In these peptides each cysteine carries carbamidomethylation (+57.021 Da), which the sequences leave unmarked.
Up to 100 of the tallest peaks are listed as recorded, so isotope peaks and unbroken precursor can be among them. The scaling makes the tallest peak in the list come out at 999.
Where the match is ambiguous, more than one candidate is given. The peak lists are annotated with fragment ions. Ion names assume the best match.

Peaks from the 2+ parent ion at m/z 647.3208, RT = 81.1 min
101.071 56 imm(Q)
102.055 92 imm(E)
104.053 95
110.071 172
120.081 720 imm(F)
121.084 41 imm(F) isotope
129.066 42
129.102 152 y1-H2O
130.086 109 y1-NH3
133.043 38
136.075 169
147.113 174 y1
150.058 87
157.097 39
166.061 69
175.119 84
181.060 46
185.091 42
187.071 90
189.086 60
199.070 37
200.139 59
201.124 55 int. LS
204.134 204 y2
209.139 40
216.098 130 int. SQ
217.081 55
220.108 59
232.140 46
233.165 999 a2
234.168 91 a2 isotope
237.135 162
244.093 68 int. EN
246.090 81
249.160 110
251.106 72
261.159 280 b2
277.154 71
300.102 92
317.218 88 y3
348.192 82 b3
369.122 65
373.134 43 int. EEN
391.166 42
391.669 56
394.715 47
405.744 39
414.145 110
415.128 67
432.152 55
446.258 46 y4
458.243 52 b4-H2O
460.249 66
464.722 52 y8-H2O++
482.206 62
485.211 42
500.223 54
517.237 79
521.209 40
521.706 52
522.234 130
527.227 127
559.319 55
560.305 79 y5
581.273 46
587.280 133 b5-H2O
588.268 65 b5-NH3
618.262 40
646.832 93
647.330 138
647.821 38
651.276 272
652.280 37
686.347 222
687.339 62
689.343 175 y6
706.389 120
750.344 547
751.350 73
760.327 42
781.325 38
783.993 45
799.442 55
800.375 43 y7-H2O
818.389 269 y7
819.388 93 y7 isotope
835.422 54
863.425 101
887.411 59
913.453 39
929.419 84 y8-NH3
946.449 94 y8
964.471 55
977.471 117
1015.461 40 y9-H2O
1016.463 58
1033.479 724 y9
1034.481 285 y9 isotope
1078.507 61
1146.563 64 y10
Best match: FLSQEENELGK, 99%
Modified residues: none; Chemical formula: C56H88N14O21; Error: +1.7 ppm; Matched intensity: 51%; Taxon: Homo sapiens; Stretches of unproven order: none

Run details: Taxon: Homo sapiens. Conditions of this sample: material: colorectal tissue, microdissected cells (FFPE); clinical group: adenoma. Fragmented using HCD.